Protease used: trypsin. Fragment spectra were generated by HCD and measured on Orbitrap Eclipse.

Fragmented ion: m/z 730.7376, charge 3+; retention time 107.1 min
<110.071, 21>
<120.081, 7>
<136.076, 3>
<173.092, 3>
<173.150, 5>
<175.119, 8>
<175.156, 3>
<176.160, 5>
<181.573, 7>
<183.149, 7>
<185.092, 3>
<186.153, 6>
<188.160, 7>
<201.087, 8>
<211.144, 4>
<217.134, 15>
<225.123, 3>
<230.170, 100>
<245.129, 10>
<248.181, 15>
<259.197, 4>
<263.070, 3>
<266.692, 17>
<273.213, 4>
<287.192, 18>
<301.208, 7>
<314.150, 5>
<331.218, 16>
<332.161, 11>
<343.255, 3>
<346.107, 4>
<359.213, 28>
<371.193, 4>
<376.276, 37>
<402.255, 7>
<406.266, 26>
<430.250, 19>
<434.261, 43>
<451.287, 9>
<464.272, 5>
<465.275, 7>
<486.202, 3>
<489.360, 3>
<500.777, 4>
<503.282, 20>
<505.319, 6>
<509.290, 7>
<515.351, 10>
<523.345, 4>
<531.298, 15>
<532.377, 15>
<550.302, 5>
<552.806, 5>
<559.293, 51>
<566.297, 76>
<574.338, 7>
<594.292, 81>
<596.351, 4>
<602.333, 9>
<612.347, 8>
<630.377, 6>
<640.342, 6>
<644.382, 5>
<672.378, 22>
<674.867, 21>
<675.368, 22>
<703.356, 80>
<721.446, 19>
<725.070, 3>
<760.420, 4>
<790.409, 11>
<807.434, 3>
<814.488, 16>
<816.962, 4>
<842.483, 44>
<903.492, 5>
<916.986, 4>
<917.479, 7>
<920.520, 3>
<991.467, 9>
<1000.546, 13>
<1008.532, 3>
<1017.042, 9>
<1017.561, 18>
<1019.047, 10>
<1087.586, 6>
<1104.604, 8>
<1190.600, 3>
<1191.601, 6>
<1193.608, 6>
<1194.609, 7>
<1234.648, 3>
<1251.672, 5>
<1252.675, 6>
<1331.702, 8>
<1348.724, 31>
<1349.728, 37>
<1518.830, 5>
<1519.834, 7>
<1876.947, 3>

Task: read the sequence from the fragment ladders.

For precursor m/z 730.7376 and charge 3+: neutral mass 2189.191 Da.

For the y series, read from the C-terminus and start from water plus a proton (19.018):
y1 376.276: +357.258 = K(+229.16)
y2 532.377: +156.101 = R
y4 807.434: +275.057 = a mass that would fit C(+57.02) + D
y5 920.520: +113.086 = L/I
y7 1104.604: +184.084 = a mass that would fit P + S
y8 1251.672: +147.068 = F
y9 1348.724: +97.052 = P
y11 1518.830: +170.106 = a mass that would fit A + V, or G + L/I
From: last y ion; to: whole peptide (MH+); difference: 671.37 = a gap (residues unknown)

b ladder from the N-terminus, baseline proton = 1.007:
b1 359.213: +358.206 = E with the terminal +229.16
b2 430.250: +71.037 = A
b3 559.293: +129.043 = E
b4 672.378: +113.085 = L/I
b6 842.483: +170.105 = a mass that would fit A + V, or G + L/I

Result: (tmt)-EAEL<gap 170.105>PF<gap 184.084>L<gap 275.057>RK(tmt), incomplete where a mass is shown. L stands for leucine or isoleucine, which have the same mass.

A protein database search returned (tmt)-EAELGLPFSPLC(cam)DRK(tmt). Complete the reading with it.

- GL: calculated 170.106, observed 170.105
- SP: calculated 184.085, observed 184.084
- C(cam)D: calculated 275.058, observed 275.057
Its calculated mass is 2189.192 Da, and the precursor gives 2189.191.

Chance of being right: 99%
Peak assignments: 120.081: imm. F; 230.170: tag ion; 266.692: y2++; 314.150: PFS-H2O internal; 331.218: a1+; 332.161: PFS internal; 359.213: b1+; 371.193: AELG internal; 376.276: y1+; 402.255: a2+; 430.250: b2+; 486.202: PLC(cam)D internal; 500.777: y6-NH3++; 509.290: y6++; 515.351: y2-NH3+; 531.298: a3+; 532.377: y2+; 552.806: y7++; 559.293: b3+; 630.377: y3-NH3+; 644.382: a4+; 672.378: b4+; 674.867: y9++; 675.368: y9++ isotope; 725.070: p-NH3+++; 790.409: y4-NH3+; 807.434: y4+; 814.488: a6+; 842.483: b6+; 903.492: y5-NH3+; 920.520: y5+; 1000.546: y6-NH3+; 1087.586: y7-NH3+; 1104.604: y7+; 1234.648: y8-NH3+; 1251.672: y8+; 1252.675: b10-H2O+; 1331.702: y9-NH3+; 1348.724: y9+; 1349.728: y9+ isotope; 1518.830: y11+; 1519.834: y11+ isotope